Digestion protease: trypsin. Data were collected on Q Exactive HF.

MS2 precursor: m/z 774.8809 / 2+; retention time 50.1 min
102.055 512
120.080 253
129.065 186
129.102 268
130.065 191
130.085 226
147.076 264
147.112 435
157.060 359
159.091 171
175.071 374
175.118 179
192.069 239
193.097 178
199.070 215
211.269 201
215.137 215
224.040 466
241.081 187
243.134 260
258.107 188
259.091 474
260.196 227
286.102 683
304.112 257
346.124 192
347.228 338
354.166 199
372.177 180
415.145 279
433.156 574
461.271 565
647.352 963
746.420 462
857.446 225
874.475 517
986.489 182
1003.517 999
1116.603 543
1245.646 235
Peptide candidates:
- SSEELEQVWNSIK: high
PTMs: none | Molecular formula: C67H105N17O25 | Error: +0.3 ppm | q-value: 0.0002 | Neutral mass: 1547.747 Da
Identified fragments: 102.055 (immonium E) | 129.102 (y1-H2O) | 130.085 (y1-NH3) | 147.076 (a2) | 147.112 (y1) | 157.060 (b2-H2O) | 159.091 (immonium W) | 175.071 (b2) | 215.137 (internal-EL-CO) | 241.081 (internal-EE-H2O) | 243.134 (internal-EL) | 258.107 (internal-EQ) | 259.091 (internal-EE) | 260.196 (y2) | 286.102 (b3-H2O) | 304.112 (b3) | 346.124 (internal-SEE) | 347.228 (y3) | 354.166 (internal-EEL-H2O) | 372.177 (internal-EEL) | 415.145 (b4-H2O) | 433.156 (b4) | 461.271 (y4) | 647.352 (y5) | 746.420 (y6) | 857.446 (y7-NH3) | 874.475 (y7) | 986.489 (y8-NH3) | 1003.517 (y8) | 1116.603 (y9) | 1245.646 (y10)